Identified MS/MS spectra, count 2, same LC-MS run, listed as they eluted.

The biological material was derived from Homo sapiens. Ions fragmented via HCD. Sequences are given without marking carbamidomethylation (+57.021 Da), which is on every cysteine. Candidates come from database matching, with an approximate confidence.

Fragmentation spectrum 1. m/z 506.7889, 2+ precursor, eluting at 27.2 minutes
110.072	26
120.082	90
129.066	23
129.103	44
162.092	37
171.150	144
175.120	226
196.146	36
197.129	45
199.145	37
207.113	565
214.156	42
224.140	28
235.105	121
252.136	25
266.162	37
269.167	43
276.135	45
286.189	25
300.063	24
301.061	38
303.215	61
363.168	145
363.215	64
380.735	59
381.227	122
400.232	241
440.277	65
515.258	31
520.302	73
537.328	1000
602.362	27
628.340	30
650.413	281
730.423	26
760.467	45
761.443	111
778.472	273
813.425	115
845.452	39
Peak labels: 110.07 [H immonium], 120.08 [F immonium], 175.12 [y1], 207.11 [a2], 266.16 [internal-HK], 269.17 [y4^2+], 276.14 [internal-FQ], 286.19 [y2-NH3], 303.22 [y2], 363.17 [b3], 363.22 [internal-PHK], 381.23 [y6-NH3^2+], 440.28 [y3], 520.30 [y4-NH3], 537.33 [y4], 650.41 [y5], 761.44 [y6-NH3], 778.47 [y6]
ID: SFQLPHKR - secure, 99%

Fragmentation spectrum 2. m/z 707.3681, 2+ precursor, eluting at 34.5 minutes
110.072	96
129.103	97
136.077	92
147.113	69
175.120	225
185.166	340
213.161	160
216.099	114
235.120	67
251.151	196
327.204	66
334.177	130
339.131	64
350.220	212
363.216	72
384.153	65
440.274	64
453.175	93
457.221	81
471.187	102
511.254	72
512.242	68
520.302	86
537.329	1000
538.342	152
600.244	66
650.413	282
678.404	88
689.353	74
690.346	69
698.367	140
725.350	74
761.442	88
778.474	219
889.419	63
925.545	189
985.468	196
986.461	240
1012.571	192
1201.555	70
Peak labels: 110.07 [H immonium], 175.12 [y1], 235.12 [internal-PH], 363.22 [internal-PHK], 384.15 [b4-H2O], 440.27 [y3], 471.19 [b5-H2O], 520.30 [y4-NH3], 537.33 [y4], 650.41 [y5], 698.37 [precursor-H2O^2+], 761.44 [y6-NH3], 778.47 [y6], 925.55 [y7], 1012.57 [y8]
ID: ETGNSFQLPHKR - secure, 99%